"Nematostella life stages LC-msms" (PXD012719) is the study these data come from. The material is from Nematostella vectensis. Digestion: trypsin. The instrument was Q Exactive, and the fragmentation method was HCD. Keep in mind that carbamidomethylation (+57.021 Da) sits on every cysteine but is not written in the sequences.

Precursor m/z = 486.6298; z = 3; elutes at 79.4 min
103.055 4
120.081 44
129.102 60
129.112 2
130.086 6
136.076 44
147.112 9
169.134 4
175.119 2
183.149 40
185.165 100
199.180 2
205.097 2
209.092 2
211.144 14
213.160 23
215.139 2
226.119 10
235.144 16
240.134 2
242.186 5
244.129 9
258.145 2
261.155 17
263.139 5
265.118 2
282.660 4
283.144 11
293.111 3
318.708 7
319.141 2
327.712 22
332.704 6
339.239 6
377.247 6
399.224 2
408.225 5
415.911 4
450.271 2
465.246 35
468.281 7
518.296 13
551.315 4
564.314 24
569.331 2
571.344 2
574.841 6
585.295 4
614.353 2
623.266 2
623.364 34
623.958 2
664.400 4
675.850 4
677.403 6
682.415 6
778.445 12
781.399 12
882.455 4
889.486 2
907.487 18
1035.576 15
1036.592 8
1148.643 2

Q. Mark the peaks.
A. y1 147.11 | y2 261.16 | y3 408.23 | y4 465.25 | y5 564.31 | y5^2+ 282.66 | y6 677.40 | y7 778.45 | y8 907.49 | y9 1035.58 | y9^2+ 518.30 | y10^2+ 574.84 | y11^2+ 623.36 | y11^3+ 415.91 | b2 213.16 | y1-H2O 129.10 | y1-NH3 130.09 | y2-NH3 244.13 | y8-H2O 889.49 | y11-H2O^2+ 614.35 | a2 185.17 | int PL-CO 183.15 | int GF 205.10 | int PL 211.14 | int TI 215.14 | int KE-H2O 240.13 | int LK 242.19 | int KE 258.15 | int GFN 319.14 | int PLK 339.24 | int PLKE 468.28 | int PLKET 569.33 | int PLKETI 682.42 | immonium F 120.08

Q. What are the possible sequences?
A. LVPLKETIVGFNK (99%)